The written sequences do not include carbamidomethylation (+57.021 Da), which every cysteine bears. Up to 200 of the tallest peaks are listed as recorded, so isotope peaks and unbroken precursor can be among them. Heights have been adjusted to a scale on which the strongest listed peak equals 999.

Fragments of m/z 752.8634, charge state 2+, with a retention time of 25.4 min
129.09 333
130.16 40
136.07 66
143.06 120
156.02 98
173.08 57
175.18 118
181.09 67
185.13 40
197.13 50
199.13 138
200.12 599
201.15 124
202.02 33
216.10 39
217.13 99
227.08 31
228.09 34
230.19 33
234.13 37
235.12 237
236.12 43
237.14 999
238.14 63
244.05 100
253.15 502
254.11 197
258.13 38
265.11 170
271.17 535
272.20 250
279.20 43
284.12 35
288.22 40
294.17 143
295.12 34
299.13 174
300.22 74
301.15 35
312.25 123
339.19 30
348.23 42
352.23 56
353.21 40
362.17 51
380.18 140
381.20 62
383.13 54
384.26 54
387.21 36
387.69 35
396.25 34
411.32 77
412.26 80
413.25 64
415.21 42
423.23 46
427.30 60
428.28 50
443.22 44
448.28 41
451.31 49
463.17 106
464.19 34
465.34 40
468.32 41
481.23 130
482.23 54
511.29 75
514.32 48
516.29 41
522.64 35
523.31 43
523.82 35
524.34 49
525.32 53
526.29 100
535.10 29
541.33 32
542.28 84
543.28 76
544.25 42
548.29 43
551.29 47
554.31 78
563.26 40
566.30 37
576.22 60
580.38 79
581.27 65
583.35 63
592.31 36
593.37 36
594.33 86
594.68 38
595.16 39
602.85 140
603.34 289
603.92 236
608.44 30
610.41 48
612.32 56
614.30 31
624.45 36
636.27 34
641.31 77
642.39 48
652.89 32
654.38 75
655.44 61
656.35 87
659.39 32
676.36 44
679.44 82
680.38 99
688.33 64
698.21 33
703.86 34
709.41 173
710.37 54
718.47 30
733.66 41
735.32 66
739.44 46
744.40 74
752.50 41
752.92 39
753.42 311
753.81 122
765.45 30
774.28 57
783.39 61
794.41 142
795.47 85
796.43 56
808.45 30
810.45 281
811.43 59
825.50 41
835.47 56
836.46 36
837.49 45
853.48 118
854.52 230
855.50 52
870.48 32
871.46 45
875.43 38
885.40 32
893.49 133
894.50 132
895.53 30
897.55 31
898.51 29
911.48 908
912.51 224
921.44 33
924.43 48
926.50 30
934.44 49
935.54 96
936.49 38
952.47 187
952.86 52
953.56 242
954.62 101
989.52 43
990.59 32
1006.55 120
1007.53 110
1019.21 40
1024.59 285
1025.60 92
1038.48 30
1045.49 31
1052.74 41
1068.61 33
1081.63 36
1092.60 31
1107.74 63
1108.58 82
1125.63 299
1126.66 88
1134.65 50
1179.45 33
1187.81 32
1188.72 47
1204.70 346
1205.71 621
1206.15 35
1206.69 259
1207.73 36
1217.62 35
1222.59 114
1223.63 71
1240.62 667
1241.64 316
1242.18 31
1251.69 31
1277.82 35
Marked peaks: y1 at 175.18; y2 at 288.22; y3 at 451.31; y4 at 580.38; y5 at 709.41; y6 at 810.45; y7 at 911.48; y8 at 1024.59; y9 at 1125.63; y10 at 1240.62; b2 at 265.11; b3 at 380.18; b4 at 481.23; b5 at 594.33; b10 at 1217.62; y2-NH3 at 271.17; y7-H2O at 893.49; y8-H2O at 1006.55; y9-NH3 at 1108.58; y10-H2O at 1222.59; b3-H2O at 362.17; b4-H2O at 463.17; a2 at 237.14; a3 at 352.23; a5 at 566.30; imm Y at 136.07; b4-H2O 13C at 464.19; b4 13C at 482.23; y5 13C at 710.37; y6 13C at 811.43; y7 13C at 912.51; y8 13C at 1025.60; y9 13C at 1126.66; y10 13C at 1241.64
Shortlist: {"TYDTLTTEEYLR": "99%"}
Calculated mass: 1503.7093 Da
Order not fixed by the main ion series: T1-Y2

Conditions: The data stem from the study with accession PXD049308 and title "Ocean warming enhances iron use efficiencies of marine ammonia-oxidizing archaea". Biological source: Nitrosopumilus maritimus SCM1. Conditions of this sample: strain: SCM1; material: whole cells; medium: trace metal clean medium with 1 mM ammonia. The peptides come from proteins digested with trypsin. The spectra were recorded on Orbitrap Fusion. Fragment m/z values are accurate only to about 0.5.